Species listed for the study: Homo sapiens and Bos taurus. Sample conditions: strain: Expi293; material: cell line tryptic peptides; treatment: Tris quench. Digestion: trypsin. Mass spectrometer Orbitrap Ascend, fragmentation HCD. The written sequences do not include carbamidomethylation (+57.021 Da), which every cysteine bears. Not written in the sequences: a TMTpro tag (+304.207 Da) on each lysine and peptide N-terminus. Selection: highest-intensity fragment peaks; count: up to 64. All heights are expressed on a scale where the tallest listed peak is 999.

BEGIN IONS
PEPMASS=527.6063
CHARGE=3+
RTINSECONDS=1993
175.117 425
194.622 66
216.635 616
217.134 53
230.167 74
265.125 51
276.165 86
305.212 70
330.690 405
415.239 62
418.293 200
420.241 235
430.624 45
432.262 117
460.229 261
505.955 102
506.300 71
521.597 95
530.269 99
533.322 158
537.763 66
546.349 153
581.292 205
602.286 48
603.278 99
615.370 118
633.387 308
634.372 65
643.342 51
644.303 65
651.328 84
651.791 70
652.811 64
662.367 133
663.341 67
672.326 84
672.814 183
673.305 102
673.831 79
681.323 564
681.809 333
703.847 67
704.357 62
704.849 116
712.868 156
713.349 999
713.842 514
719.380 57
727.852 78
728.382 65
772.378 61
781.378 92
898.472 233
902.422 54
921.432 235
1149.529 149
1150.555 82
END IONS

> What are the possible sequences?
DLEGSDIDTRR [99%]

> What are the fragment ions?
175.117 [y1]; 432.262 [y3]; 216.635 [y3 2+]; 330.690 [y5 2+]; 460.229 [y8 2+]; 581.292 [y10 2+]; 420.241 [b1]; 533.322 [b2]; 662.367 [b3]; 719.380 [b4]; 921.432 [b6]; 1149.529 [b8]; 703.847 [b10 2+]; 415.239 [y3-NH3]; 530.269 [y4-NH3]; 643.342 [y5-NH3]; 902.422 [y8-NH3]; 634.372 [a3]; 521.597 [precursor-H2O 3+]; 305.212 [whole tag]